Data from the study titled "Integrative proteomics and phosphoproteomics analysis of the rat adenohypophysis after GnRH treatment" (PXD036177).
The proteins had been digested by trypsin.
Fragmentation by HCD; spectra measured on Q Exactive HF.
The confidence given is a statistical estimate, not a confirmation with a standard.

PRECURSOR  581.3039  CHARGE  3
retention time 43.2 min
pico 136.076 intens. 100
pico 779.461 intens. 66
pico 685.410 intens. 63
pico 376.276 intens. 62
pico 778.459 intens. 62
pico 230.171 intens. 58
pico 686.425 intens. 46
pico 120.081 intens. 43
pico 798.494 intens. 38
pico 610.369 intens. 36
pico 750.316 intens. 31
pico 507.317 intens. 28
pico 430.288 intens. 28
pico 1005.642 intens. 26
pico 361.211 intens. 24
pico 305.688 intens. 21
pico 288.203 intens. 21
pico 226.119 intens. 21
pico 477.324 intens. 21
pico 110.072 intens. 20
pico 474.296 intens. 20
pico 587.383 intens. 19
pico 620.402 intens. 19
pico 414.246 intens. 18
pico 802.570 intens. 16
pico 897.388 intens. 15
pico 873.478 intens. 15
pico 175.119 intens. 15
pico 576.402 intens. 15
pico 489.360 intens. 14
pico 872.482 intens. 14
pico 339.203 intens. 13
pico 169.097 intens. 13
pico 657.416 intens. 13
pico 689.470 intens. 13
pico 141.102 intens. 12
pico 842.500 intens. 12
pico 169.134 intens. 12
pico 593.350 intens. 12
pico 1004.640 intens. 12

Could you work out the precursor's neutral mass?
(m/z − 1.00728) × 3 = 1740.890 Da.

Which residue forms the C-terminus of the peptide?
K (lysine).

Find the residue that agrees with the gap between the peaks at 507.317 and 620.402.
Here the gap is 113.085, a match for leucine or isoleucine (L/I) with its residue mass of 113.084.

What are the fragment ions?
- y1, 376.276
- y2, 507.317
- y3, 620.402
- b4, 750.316
- b5, 897.388
- immonium F, 120.081
- whole tag, 230.171

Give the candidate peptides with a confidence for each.
[TMT6plex]-EEM[Oxidation]DFPQLMK[TMT6plex]
Probability: 0.99

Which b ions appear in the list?
b4 and b5.